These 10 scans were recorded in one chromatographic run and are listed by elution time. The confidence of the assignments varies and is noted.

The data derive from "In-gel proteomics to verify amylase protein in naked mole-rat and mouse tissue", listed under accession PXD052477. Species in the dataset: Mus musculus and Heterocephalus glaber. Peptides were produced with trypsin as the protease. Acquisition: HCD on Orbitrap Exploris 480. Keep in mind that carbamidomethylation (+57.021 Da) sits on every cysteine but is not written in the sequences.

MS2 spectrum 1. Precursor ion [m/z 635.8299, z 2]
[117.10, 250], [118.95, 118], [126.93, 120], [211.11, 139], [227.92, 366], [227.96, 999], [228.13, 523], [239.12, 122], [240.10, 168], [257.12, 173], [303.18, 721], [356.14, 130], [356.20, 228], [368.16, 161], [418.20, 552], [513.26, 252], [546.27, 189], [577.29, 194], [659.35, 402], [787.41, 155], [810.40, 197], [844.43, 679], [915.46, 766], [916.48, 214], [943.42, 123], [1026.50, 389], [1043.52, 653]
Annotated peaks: {"303.18": "y3", "418.20": "y4", "546.27": "y5", "659.35": "y6", "787.41": "y7", "844.43": "y8", "915.46": "y9", "1043.52": "y10", "228.13": "b2", "356.20": "b3", "1026.50": "y10-17", "211.11": "b2-17", "257.12": "QQ internal"}
Possible identities:
#1 VQQAGQLQN[Deamidated]GAR (99%)
Molecular formula: C51H87N19O19
Intensity explained: 62%

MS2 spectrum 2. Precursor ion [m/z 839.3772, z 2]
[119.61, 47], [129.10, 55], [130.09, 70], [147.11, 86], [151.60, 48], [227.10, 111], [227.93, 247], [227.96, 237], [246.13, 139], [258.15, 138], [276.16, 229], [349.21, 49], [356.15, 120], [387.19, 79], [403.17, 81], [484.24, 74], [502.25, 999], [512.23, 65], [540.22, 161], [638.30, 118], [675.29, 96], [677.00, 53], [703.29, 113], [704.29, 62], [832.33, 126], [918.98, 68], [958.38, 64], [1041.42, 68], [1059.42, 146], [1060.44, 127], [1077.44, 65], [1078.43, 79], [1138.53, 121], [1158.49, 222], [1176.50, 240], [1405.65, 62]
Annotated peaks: {"147.11": "y1", "276.16": "y2", "502.25": "y4", "1138.53": "y10", "638.30": "y11^2", "403.17": "b3", "540.22": "b4", "703.29": "b5", "832.33": "b6", "1077.44": "b9", "1176.50": "b10", "129.10": "y1-18", "130.09": "y1-17", "258.15": "y2-18", "387.19": "y3-18", "484.24": "y4-18", "958.38": "b8-18", "1059.42": "b9-18", "1158.49": "b10-18", "512.23": "a4", "675.29": "a5", "227.10": "PE internal", "356.15": "PEE internal"}
Possible identities:
#1 CVE[Methyl]HYEGSTVPEEK (90%)
Molecular formula: C71H108N18O27S
Intensity explained: 74%

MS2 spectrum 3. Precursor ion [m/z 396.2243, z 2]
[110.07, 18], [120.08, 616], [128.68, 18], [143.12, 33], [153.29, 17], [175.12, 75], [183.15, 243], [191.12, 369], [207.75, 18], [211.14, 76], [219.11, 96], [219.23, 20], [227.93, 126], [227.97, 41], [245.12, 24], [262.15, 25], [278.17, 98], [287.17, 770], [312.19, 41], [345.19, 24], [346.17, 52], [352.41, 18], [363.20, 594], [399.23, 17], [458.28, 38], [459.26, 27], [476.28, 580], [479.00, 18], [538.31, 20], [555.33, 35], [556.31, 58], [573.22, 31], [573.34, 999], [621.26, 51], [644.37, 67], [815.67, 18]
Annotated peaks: {"175.12": "y1", "262.15": "y2", "363.20": "y3", "476.28": "y4", "573.34": "y5", "287.17": "y5^2", "644.37": "y6", "219.11": "b2", "245.12": "y2-17", "345.19": "y3-18", "346.17": "y3-17", "458.28": "y4-18", "459.26": "y4-17", "555.33": "y5-18", "556.31": "y5-17", "278.17": "y5-18^2", "191.12": "a2", "183.15": "PL-28 internal", "211.14": "PL internal", "312.19": "PLT internal", "120.08": "F immonium"}
Possible identities:
#1 FAPLTSR (99%)
Molecular formula: C36H58N10O10
Intensity explained: 91%
Termini: one end was not made by the enzyme

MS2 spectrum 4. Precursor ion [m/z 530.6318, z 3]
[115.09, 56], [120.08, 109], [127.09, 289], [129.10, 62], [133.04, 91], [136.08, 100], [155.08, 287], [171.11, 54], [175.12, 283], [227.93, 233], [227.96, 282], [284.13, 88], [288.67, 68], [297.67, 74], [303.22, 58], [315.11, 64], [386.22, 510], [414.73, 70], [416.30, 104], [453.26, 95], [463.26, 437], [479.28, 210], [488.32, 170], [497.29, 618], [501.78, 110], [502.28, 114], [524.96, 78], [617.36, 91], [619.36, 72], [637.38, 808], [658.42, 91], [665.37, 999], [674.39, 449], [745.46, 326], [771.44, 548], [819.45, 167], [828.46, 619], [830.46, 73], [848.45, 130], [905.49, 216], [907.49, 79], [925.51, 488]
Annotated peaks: {"175.12": "y1", "488.32": "y4", "617.36": "y5", "674.39": "y6", "771.44": "y7", "386.22": "y7^2", "828.46": "y8", "414.73": "y8^2", "925.51": "y9", "463.26": "y9^2", "497.29": "b5", "297.67": "b6^2", "665.37": "b7", "819.45": "b9", "479.28": "b5-18", "288.67": "b6-18^2", "637.38": "a7", "524.96": "p-17^3", "127.09": "PG-28 internal", "155.08": "PG internal", "284.13": "PGQ[Deamidated] internal"}
Possible identities:
#1 RPAATPAPGPGQ[Deamidated]LSLR (98%)
Molecular formula: C69H116N22O21
Intensity explained: 74%

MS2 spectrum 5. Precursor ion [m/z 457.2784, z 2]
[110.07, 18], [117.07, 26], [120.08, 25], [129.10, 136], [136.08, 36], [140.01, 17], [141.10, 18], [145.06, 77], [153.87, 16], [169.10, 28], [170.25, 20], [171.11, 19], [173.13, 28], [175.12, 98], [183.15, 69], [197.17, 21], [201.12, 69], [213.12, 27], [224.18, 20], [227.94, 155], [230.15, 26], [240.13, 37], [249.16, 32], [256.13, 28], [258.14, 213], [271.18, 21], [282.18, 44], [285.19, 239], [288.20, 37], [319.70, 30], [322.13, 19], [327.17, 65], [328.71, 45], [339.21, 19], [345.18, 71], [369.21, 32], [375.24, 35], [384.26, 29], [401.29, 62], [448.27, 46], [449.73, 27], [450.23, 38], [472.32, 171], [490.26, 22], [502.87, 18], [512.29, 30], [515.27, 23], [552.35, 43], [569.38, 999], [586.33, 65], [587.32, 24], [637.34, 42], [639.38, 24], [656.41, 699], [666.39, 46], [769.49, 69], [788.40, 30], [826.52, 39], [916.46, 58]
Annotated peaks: {"175.12": "y1", "288.20": "y2", "401.29": "y3", "472.32": "y4", "569.38": "y5", "285.19": "y5^2", "656.41": "y6", "328.71": "y6^2", "769.49": "y7", "145.06": "b2", "258.14": "b3", "345.18": "b4", "271.18": "y2-17", "384.26": "y3-17", "552.35": "y5-17", "639.38": "y6-17", "319.70": "y6-18^2", "240.13": "b3-18", "327.17": "b4-18", "117.07": "a2", "230.15": "a3", "448.27": "p-18^2", "141.10": "PA-28 internal", "169.10": "PA internal", "171.11": "GL internal", "173.13": "LS-28 internal", "201.12": "LS internal", "256.13": "SPA internal", "282.18": "PAL internal", "369.21": "LSPA internal"}
Possible identities:
#1 SGLSPALLR (99%)
Molecular formula: C40H72N12O12
Intensity explained: 75%
Termini: one end was not made by the enzyme

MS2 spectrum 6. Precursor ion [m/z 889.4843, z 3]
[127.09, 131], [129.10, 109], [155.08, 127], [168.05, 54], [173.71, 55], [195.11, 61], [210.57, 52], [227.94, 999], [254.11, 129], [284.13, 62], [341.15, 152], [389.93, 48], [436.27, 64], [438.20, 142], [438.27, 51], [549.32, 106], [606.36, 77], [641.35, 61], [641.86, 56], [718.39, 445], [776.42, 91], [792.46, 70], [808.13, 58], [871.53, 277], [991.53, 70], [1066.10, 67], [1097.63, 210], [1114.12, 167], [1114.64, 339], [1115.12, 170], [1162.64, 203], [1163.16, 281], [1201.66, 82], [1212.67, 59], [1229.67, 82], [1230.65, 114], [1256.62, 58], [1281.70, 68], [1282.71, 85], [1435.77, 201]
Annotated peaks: {"871.53": "y8", "436.27": "y8^2", "1097.63": "y10", "549.32": "y10^2", "1281.70": "y12", "641.35": "y12^2", "1435.77": "y14", "718.39": "y14^2", "1114.12": "y22^2", "1162.64": "y23^2", "341.15": "b4", "438.20": "b5", "1229.67": "b13", "129.10": "y1-18", "1230.65": "y25-18^2", "1201.66": "a13", "606.36": "PPPVSK internal", "1282.71": "y12 iso1"}
Possible identities:
#1 DAGPPPPVSKPSVPGPSPEPQISLSVK picked at isotope +2 (60%)
#2 anything else (40%)

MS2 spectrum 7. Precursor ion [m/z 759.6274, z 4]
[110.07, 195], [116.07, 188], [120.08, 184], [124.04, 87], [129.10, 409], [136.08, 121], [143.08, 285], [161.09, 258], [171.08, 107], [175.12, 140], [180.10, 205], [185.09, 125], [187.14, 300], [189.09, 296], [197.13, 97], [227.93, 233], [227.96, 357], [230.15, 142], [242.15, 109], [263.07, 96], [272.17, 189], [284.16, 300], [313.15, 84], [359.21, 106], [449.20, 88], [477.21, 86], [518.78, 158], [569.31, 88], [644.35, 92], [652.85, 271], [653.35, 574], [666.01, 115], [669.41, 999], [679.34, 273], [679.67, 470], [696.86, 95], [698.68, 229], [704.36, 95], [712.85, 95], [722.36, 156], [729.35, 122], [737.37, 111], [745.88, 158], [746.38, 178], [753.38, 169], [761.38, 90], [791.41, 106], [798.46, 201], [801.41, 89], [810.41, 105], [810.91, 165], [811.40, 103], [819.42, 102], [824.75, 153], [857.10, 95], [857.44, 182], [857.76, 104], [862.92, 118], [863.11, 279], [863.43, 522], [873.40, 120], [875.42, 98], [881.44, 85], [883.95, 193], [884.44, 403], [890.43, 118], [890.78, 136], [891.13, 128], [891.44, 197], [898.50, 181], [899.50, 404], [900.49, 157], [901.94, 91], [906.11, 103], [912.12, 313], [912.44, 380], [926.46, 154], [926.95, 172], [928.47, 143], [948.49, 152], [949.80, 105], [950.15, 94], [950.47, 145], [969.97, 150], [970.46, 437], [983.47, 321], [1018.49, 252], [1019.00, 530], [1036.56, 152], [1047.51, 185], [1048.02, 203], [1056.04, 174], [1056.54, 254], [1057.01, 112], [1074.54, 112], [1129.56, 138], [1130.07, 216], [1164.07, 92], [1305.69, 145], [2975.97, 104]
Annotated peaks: {"175.12": "y1", "669.41": "y6", "798.46": "y7", "899.50": "y8", "1036.56": "y9", "518.78": "y9^2", "569.31": "y10^2", "1305.69": "y12", "653.35": "y12^2", "746.38": "y14^2", "810.91": "y15^2", "884.44": "y16^2", "948.49": "y17^2", "1056.04": "y19^2", "704.36": "y19^3", "1129.56": "y20^2", "753.38": "y20^3", "824.75": "y22^3", "863.11": "y23^3", "912.12": "y24^3", "949.80": "y25^3", "983.47": "y26^3", "189.09": "b2", "449.20": "b4", "644.35": "y12-18^2", "737.37": "y14-18^2", "875.42": "y16-18^2", "1047.51": "y19-17^2", "171.08": "b2-18", "284.16": "b3-18", "161.09": "a2", "110.07": "H immonium", "120.08": "F immonium", "1056.54": "y19^2 iso1", "1130.07": "y20^2 iso1"}
Possible identities:
#1 STLM[Oxidation]DTLFNTKFEGEPATHTQ[Deamidated]PGVQLR (98%)
Molecular formula: C132H207N35O45S
Intensity explained: 41%

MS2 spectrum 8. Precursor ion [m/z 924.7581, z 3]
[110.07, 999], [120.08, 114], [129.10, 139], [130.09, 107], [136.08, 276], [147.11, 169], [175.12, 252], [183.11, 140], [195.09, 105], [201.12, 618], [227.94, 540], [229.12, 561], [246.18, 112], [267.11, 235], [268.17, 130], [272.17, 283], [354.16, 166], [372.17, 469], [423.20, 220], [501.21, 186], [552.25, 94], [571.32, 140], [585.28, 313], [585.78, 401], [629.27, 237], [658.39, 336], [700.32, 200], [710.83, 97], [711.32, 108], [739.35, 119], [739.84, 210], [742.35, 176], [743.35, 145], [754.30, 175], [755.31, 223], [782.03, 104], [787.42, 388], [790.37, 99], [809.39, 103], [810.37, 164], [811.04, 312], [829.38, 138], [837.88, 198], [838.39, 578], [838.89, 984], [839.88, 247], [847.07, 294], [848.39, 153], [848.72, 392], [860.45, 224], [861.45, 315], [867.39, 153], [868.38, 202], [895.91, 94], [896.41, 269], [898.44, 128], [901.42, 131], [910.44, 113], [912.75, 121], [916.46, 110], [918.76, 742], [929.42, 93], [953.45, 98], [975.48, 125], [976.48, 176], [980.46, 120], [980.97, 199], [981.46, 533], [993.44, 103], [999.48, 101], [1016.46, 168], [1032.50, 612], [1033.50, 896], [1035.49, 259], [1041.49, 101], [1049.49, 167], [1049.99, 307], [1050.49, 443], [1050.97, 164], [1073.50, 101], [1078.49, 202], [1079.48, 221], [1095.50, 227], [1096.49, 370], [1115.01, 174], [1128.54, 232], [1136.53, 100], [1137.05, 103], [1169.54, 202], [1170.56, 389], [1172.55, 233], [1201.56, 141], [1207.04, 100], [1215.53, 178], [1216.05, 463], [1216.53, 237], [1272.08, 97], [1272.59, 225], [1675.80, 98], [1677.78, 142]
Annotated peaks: {"147.11": "y1", "246.18": "y2", "1096.49": "y9", "1136.53": "y20^2", "372.17": "b3", "501.21": "b4", "629.27": "b5", "742.35": "b6", "829.38": "b7", "999.48": "b9", "1128.54": "b10", "838.89": "b15^2", "129.10": "y1-18", "130.09": "y1-17", "1032.50": "y9-64", "1078.49": "y9-18", "1079.48": "y9-17", "354.16": "b3-18", "910.44": "b8-18", "1016.46": "b18-18^2", "918.76": "p-18^3", "110.07": "H immonium", "120.08": "F immonium", "136.08": "Y immonium"}
Possible identities:
#1 AYHEQLSVAEITSSCFEPN[Deamidated]SQM[Oxidation]VK (45%)
#2 AYHEQLSVAEITSSCFEPNSQ[Deamidated]M[Oxidation]VK (40%)
#3 anything else (15%)

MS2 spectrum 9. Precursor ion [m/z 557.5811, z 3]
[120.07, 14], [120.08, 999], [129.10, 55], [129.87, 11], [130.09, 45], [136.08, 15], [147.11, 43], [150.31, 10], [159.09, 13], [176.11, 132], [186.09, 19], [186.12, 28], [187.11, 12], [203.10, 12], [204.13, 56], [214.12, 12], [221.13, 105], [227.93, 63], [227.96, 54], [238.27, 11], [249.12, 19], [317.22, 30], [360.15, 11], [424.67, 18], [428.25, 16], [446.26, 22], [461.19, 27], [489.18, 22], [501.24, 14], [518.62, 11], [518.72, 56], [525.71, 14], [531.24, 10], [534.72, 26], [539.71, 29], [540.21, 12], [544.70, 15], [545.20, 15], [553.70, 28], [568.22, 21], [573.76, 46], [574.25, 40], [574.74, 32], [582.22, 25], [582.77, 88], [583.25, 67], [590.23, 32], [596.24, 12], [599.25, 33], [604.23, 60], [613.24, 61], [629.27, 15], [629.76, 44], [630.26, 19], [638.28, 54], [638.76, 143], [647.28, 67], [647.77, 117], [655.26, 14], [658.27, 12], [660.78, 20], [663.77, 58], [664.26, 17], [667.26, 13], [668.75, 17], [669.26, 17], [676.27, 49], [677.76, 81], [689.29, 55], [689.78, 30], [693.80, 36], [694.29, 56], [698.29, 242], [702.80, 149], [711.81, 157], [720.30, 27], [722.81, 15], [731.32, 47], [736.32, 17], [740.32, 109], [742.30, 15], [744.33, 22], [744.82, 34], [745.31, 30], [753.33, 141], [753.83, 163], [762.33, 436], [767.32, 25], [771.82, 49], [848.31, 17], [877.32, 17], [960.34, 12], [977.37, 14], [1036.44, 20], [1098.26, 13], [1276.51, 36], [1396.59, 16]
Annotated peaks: {"147.11": "y1", "204.13": "y2", "317.22": "y3", "446.26": "y4", "613.24": "y5", "501.24": "y8^2", "582.77": "y9^2", "647.28": "y10^2", "711.81": "y11^2", "762.33": "y12^2", "249.12": "b2", "129.10": "y1-18", "130.09": "y1-17", "186.12": "y2-18", "187.11": "y2-17", "428.25": "y4-18", "742.30": "y6-18", "573.76": "y9-18^2", "574.25": "y9-17^2", "638.28": "y10-18^2", "702.80": "y11-18^2", "753.33": "y12-18^2", "753.83": "y12-17^2", "221.13": "a2", "120.08": "F immonium", "136.08": "Y immonium"}
Possible identities:
#1 FTEEYQLFEELGK with a calcium ion in place of two protons (+37.947 Da); the site is not settled (90%)

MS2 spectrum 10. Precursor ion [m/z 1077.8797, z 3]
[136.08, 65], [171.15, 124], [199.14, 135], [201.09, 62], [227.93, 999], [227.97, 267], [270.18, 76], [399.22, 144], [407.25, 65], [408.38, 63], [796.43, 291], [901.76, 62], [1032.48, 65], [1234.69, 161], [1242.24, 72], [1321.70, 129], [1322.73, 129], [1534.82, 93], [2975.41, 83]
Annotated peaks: {"796.43": "y7", "1234.69": "y11", "1321.70": "y12", "1534.82": "y14", "199.14": "b2", "270.18": "b3", "399.22": "b4", "171.15": "a2", "136.08": "Y immonium"}
Possible identities:
#1 VVAELQAGTCYINNYNVSPVELPFGGYKK picked at isotope +1 (80%)
#2 anything else (20%)